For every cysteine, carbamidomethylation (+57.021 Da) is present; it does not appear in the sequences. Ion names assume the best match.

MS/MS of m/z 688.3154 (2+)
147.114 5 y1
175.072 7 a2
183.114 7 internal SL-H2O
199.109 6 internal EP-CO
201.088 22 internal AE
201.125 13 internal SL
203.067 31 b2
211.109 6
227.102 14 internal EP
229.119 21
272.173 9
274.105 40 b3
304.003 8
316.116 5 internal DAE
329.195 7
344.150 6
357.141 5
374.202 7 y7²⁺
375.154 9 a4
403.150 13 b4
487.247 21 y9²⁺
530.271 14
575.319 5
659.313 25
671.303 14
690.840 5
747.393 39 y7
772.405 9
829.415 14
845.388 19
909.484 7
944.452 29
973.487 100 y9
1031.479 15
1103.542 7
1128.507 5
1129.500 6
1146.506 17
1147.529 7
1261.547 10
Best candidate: SDAEPEPSSLSEK - good, 90%
Chemical formula: C56H90N14O26 | Precursor error: +0.9 ppm | Backbone bonds with an ion: 5 of 12 | Protein match: Signal-induced proliferation-associated protein 1 (SIPA1, A0AAA9TDI5) | Residues: 1005-1017 | Species: Bos taurus | Observed mass: 1374.616 Da

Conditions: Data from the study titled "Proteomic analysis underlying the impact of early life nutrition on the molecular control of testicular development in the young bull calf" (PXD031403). The sample is from Bos taurus. Sample conditions: material: testes parenchyma. Peptides were produced with trypsin as the protease. Acquired on Q Exactive with HCD.